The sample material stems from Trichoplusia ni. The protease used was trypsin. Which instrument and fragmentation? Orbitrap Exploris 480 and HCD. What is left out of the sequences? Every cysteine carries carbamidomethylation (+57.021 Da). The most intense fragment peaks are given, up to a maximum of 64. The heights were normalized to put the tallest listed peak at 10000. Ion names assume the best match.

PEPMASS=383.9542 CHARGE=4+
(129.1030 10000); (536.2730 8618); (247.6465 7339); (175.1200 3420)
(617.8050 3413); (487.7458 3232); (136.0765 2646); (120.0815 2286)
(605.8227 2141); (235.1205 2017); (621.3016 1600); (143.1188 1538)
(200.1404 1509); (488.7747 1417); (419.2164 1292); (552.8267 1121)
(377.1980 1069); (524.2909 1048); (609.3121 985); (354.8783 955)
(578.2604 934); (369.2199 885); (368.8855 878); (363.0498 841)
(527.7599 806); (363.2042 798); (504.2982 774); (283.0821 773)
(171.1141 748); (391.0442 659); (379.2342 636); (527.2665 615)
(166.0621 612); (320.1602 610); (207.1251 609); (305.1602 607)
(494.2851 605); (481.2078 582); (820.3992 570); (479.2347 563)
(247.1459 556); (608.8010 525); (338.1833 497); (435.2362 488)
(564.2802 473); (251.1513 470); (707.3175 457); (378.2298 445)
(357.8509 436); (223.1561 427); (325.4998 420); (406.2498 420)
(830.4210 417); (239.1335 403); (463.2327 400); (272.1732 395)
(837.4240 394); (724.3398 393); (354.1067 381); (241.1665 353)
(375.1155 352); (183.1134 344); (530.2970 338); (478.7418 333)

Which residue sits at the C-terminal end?
Residue: arginine (R).

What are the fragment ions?
175.1200 (y1), 494.2851 (y3), 247.6465 (y3^2), 609.3121 (y4), 305.1602 (y4^2), 724.3398 (y5), 837.4240 (y6), 419.2164 (y6^2), 487.7458 (y7^2), 325.4998 (y7^3), 536.2730 (y8^2), 357.8509 (y8^3), 617.8050 (y9^2), 171.1141 (b2), 239.1335 (y3-17^2), 707.3175 (y5-17), 820.3992 (y6-17), 478.7418 (y7-18^2), 479.2347 (y7-17^2), 527.2665 (y8-18^2), 527.7599 (y8-17^2), 608.8010 (y9-18^2), 143.1188 (a2), 200.1404 (internal-AK), 207.1251 (internal-PH-28), 223.1561 (internal-HI-28), 235.1205 (internal-PH), 251.1513 (internal-HI), 363.2042 (internal-AKY), 463.2327 (internal-PHID), 481.2078 (internal-HIDD), 578.2604 (internal-PHIDD), 136.0765 (imm(Y))

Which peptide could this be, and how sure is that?
VAKYPHIDDYRR
Conf.: 99%

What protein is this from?
Proteasome activator complex subunit 3 isoform X1 (LOC113498463, A0A7E5W0X8), residues 190 to 201.

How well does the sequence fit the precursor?
We calculate m/z 383.9547, so the error is -1.2 ppm.

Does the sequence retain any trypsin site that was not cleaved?
Yes, 2: after K3 and R11.

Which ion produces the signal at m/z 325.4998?
At m/z 325.4998: y7^3, corresponding to the last 7 residues (HIDDYRR), charge 3+.